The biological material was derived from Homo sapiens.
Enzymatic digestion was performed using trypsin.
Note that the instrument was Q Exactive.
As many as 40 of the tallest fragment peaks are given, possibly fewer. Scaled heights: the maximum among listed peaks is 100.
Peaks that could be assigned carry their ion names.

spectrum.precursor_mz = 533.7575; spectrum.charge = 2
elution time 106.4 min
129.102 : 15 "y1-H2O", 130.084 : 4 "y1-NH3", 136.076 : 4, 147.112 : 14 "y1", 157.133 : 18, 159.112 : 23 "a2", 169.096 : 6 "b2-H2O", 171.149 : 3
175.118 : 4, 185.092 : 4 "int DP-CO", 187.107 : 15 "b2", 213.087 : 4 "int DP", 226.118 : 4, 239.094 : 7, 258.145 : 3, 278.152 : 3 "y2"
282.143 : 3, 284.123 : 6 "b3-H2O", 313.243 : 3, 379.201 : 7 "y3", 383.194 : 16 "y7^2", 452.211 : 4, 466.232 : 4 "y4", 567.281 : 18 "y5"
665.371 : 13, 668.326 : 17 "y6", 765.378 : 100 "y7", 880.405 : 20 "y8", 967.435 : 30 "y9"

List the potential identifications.
VSDPTTSTMK (high, 99%)

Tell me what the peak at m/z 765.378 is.
The m/z 765.378 peak is y7, meaning the last 7 residues (PTTSTMK), charge 1+.

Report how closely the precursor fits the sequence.
Calculated m/z 533.7579 implies an error of -0.7 ppm.

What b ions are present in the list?
b2.

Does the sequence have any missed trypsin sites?
Zero.